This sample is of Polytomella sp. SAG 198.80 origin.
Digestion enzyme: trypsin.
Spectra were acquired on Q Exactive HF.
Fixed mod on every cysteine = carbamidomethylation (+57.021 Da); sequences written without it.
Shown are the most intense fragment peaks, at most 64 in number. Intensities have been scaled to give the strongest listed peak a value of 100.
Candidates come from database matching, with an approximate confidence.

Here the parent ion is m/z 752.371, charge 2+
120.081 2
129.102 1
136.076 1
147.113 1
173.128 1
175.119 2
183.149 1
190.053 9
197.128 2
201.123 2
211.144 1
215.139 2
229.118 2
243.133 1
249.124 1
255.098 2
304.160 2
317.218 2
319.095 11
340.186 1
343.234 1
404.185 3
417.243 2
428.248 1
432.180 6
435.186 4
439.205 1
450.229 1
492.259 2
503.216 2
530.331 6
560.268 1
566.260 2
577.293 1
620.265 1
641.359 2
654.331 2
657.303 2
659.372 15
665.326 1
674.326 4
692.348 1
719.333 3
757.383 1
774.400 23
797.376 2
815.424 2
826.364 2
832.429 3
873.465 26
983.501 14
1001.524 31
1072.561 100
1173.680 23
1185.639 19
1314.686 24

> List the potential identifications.
1. [+42.0106]-M[+15.9949]EIAQVDEIIER | 0.99

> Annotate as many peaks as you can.
- y1, 175.119
- b1, 190.053
- int(EI-CO), 215.139
- int(EI), 243.133
- b2-CH4SO, 255.098
- y2, 304.160
- b2, 319.095
- a3, 404.185
- y3, 417.243
- b3, 432.180
- y8-H2O^2, 492.259
- b4, 503.216
- y4, 530.331
- y5-H2O, 641.359
- y5, 659.372
- y6, 774.400
- y7, 873.465
- y8, 1001.524
- y9, 1072.561
- y10, 1185.639
- y11, 1314.686

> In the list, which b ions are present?
b1, b2, b3 and b4.